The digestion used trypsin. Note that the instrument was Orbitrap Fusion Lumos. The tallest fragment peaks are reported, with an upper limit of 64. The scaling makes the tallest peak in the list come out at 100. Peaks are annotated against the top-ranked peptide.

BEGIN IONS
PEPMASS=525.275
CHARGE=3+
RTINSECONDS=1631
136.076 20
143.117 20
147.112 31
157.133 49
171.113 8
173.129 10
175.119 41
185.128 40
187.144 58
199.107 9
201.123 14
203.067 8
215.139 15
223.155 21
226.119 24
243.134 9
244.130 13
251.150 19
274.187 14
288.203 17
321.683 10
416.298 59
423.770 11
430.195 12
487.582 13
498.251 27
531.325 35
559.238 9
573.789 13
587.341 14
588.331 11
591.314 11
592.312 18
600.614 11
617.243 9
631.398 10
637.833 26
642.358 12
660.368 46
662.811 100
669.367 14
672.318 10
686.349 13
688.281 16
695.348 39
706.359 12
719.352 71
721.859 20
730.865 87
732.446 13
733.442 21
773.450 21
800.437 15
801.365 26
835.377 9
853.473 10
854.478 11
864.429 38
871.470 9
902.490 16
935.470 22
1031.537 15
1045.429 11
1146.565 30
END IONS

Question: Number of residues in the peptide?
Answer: 13 residues in total.

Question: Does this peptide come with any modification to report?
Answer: Yes; deamidation on Q10.

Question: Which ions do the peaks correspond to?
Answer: {"y1": 175.119, "y3": 416.298, "y5": 660.368, "y6": 773.450, "y7": 902.490, "y8": 1031.537, "y9": 1146.565, "y9++": 573.789, "y10++": 637.833, "b2": 171.113, "b6": 672.318, "b7": 801.365, "y5-H2O": 642.358, "y5-H2O++": 321.683, "a2": 143.117}

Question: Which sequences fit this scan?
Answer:
1. VAEKDEEIDQ(+0.98)LKR, 90%
2. VAEKDEEIQ(+0.98)DLKR, 5%
These differ by one swap of neighbours.

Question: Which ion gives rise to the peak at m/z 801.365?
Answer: The ion b7 accounts for m/z 801.365: the first 7 residues (VAEKDEE), charge 1+.

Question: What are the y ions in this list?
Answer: y1, y3, y5, y6, y7, y8, y9 and y10.

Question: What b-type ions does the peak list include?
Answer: b2, b6 and b7.

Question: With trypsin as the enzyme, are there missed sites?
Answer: Total missed: 2 (after K4 and K12).